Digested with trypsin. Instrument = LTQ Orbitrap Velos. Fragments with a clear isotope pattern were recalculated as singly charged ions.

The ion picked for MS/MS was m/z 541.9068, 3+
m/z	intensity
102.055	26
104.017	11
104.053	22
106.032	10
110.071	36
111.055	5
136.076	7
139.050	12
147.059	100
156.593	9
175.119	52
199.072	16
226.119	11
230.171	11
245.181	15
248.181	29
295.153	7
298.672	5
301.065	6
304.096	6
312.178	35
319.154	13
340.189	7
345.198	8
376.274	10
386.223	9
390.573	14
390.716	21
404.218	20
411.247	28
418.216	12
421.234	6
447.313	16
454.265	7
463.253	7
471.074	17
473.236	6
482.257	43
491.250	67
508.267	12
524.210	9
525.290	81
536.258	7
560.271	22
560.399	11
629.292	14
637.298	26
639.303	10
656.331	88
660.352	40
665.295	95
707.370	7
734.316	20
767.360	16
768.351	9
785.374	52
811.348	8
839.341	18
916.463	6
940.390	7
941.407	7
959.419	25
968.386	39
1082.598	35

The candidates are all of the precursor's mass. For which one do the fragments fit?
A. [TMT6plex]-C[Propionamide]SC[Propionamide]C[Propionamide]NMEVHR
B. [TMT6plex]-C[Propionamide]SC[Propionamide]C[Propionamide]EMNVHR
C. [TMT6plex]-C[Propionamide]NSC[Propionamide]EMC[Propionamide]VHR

Answer B: [TMT6plex]-C[Propionamide]SC[Propionamide]C[Propionamide]EMNVHR.

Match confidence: 99%
Ions assigned:
102.06: imm E
104.05: imm M
110.07: imm H
156.59: y2²⁺
175.12: y1
230.17: whole tag
295.15: y2-NH3
304.10: int(C[Propionamide]E)
312.18: y2
404.22: b1
411.25: y3
463.25: a2
473.24: b2-H2O
491.25: b2
508.27: y4-NH3
525.29: y4
637.30: a3
639.30: y5-NH3
656.33: y5
665.30: b3
767.36: y6-H2O
768.35: y6-NH3
785.37: y6
811.35: a4
839.34: b4
940.39: a5
941.41: y7-H2O
959.42: y7
968.39: b5